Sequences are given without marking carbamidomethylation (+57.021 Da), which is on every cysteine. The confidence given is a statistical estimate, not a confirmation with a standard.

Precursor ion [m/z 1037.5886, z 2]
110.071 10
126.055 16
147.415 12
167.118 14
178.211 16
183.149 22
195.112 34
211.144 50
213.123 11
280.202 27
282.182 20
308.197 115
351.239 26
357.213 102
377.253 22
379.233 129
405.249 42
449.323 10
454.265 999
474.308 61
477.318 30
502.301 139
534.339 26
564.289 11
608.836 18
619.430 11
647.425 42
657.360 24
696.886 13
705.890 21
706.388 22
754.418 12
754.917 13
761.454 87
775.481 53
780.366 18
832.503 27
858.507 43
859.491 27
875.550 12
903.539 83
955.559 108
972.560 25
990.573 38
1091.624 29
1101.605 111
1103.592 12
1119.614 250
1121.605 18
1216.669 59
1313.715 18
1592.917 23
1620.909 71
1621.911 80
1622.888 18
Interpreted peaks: 357.213 -> y4 | 454.265 -> y5 +P | 761.454 -> y8 +PPL | 858.507 -> y9 +P | 955.559 -> y10 +P | 477.318 -> b4 | 534.339 -> b5 +G | 647.425 -> b6 +L | 775.481 -> b7 +Q | 832.503 -> b8 +G | 903.539 -> b9 +A | 990.573 -> b10 +S | 1119.614 -> b11 +E | 1216.669 -> b12 +P | 608.836 -> b12²⁺ | 1313.715 -> b13 +P | 657.360 -> b13²⁺ | 705.890 -> b14²⁺ +P | 754.418 -> b15²⁺ +P | 1620.909 -> b16 +L | 859.491 -> b17²⁺ +P | 972.560 -> b10-H2O | 1101.605 -> b11-H2O | 696.886 -> b14-H2O²⁺ | 449.323 -> a4 | 619.430 -> a6 | 875.550 -> a9 | 1091.624 -> a11 | 1592.917 -> a16 | 167.118 -> internal PP-CO | 183.149 -> internal PL-CO | 195.112 -> internal PP | 211.144 -> internal PL | 282.182 -> internal PLA | 308.197 -> internal PPL | 379.233 -> internal PPLA | 405.249 -> internal PPPL | 502.301 -> internal PPPPL | 110.071 -> immonium H | 706.388 -> b14²⁺ iso1 | 754.917 -> b15²⁺ iso1 | 1621.911 -> b16 iso1 | 1622.888 -> b16 iso2
Proposed peptide: ILIHGLQGASEPPPPLPPLAG
Estimated probability: 0.99
Modified residues: none
Mass error: +0.2 ppm
Explained intensity: 92%
Termini: one end was not made by the enzyme
Order not shown by the fragments: I1-H4, P18-G21

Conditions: Instrument and fragmentation method: Orbitrap Fusion ETD, HCD. Origin: chemical peptide synthesis.